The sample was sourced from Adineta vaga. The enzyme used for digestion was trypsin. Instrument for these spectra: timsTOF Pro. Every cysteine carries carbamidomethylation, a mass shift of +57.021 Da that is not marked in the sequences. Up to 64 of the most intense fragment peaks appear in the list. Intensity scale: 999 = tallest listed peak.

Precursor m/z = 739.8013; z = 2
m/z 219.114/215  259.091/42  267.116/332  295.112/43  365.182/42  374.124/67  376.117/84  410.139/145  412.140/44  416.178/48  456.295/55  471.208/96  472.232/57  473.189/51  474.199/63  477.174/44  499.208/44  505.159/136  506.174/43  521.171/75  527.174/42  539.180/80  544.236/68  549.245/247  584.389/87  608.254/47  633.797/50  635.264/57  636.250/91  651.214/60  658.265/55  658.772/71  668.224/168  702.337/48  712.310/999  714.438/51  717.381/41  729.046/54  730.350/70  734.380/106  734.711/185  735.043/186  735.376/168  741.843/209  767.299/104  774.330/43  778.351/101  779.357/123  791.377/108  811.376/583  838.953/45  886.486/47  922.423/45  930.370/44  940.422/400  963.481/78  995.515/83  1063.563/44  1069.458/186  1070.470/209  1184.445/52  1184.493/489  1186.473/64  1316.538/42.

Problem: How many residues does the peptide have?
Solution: 11 amino acid residues.

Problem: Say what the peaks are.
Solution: 259.091 (int. EE) | 267.116 (a2) | 295.112 (b2) | 376.117 (int. MDE) | 410.139 (b3) | 473.189 (int. DEEV) | 505.159 (int. MDEE) | 521.171 (b4-H2O) | 539.180 (b4) | 549.245 (y4) | 658.265 (y10++) | 658.772 (y10++ isotope) | 668.224 (b5) | 712.310 (y5) | 767.299 (b6) | 811.376 (y6) | 940.422 (y7) | 1069.458 (y8) | 1070.470 (y8 isotope) | 1184.493 (y9)

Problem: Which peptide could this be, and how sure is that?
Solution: YMDEEVYNEMR [high]

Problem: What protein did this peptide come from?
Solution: Acid ceramidase-like protein (EDS130_LOCUS6465, A0A814JM07, Adineta ricciae), residues 152 to 162 (not unique: other genes encoding it, 8).

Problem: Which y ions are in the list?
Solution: y4, y5, y6, y7, y8, y9 and y10.